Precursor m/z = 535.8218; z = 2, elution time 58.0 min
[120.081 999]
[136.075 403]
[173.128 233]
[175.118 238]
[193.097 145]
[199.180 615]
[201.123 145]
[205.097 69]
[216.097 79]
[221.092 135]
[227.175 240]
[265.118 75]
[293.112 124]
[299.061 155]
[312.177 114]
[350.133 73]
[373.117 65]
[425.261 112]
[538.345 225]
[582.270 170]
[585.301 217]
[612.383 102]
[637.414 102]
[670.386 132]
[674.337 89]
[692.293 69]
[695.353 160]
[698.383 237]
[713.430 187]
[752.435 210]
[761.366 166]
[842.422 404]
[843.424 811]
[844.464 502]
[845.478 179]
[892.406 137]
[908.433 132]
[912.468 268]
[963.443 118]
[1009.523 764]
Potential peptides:
1. IIMTNLLPR (confidence 99%)
Modifications: none
Elemental formula: C48H87N13O12S
Calculated mass: 1069.6318 Da
Share of listed intensity explained: 20%
Protein's organism: Schistosoma mansoni
Order not fixed by the main ion series: N5-P8
Labelled peaks:
m/z 175.118: y1
m/z 199.180: a2
m/z 227.175: b2
m/z 612.383: y5
m/z 713.430: y6
m/z 844.464: y7
Probable second peptide in the scan: FGYEVPC(+57.02)DVLLHR, charge 3, m/z 535.60; its peaks: b2 205.097, y2 312.177, y3 425.261, y4 538.345, y5 637.414, y6 752.435, y7 912.468, y8 1009.523

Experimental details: organism=Schistosoma mansoni. Reanalysis of shotgun proteomics data from dissected esophageal fragments of adult Schistosoma mansoni worms, aimed at characterising esophageal gland proteins (such as MEG proteins) as potential vaccine antigens. The original design compared esophageal fragments with the posterior male body as a reference proteome. Sample details: material: esophageal fragment of adult worm; time: adult, 45 days after mouse infection. The enzyme used for digestion was trypsin. Instrument | Q Exactive HF.